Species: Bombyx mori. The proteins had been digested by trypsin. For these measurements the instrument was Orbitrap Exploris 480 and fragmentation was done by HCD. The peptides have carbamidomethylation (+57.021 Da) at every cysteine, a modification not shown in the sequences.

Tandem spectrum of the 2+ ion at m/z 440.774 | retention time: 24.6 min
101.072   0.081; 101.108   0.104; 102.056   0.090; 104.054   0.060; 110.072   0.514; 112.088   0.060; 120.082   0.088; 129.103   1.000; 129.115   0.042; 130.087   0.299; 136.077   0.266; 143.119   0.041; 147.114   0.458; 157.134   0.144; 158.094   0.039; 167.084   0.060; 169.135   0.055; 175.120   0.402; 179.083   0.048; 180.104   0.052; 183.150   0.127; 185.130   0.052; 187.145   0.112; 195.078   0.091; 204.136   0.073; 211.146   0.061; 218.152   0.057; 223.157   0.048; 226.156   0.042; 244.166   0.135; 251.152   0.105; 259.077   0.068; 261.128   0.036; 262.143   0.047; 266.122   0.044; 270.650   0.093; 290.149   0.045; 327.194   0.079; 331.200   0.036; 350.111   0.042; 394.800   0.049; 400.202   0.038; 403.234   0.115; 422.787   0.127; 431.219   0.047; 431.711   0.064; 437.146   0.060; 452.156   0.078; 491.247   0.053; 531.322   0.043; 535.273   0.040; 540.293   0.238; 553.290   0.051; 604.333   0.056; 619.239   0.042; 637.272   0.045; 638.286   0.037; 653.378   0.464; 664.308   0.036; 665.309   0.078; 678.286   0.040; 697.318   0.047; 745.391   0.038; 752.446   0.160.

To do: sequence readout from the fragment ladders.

At charge 2+, a precursor m/z of 440.774 gives a neutral mass of 879.533 Da.

We read the y series from the C-terminus, starting from water plus a proton (19.018):
y1 175.120: +156.102 = R
y2 290.149: +115.029 = D
y3 403.234: +113.085 = L/I
y4 540.293: +137.059 = H
y5 653.378: +113.085 = L/I
y6 752.446: +99.068 = V
Taking the last y ion from MH+ leaves 128.09 = K

Record: peptide KVLHIDR, matched; mass 879.529 Da, calculated. Caveat: nothing in these steps tells L from I.

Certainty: near certain, 99%
Peak annotations: immonium H at 110.072, y5 at 653.378, y1 at 175.120, y4 at 540.293, y6 at 752.446, y3 at 403.234, a1 at 101.108, y4 2+ at 270.650, y5 2+ at 327.194, b2-NH3 at 211.146, immonium R-NH3 at 112.088, y2 at 290.149, immonium R at 129.115, y1-NH3 at 158.094